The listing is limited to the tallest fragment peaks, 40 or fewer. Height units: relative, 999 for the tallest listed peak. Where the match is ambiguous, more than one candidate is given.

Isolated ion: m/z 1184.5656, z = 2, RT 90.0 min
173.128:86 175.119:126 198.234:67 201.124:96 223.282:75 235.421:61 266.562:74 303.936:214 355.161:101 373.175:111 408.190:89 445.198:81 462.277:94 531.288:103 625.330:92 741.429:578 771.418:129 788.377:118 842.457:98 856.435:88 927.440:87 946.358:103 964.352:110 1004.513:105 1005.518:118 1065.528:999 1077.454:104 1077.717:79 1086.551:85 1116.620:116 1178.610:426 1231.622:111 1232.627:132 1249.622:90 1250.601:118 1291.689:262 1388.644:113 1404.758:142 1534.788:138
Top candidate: SLGDMSDEELLLPIDDYLAMK
Confidence: 0.90
Elemental formula: C103H166N22O37S2; Monoisotopic mass: 2367.1226 Da; Bonds covered: 8 of 20; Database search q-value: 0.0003; Species: Mus musculus; Precursor neutral mass: 2367.117 Da
Ion assignments: 1065.528 y9; 1178.610 y10; 1291.689 y11; 1404.758 y12; 373.175 b4; 964.352 b9; 1077.454 b10; 946.358 b9-H2O; 355.161 b4-H2O; 201.124 b2; 462.277 y4; 625.330 y5; 173.128 a2

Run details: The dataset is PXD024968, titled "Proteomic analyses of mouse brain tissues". Origin (species): Mus musculus. Digest: trypsin. Instrument = Q Exactive HF; fragmentation = HCD.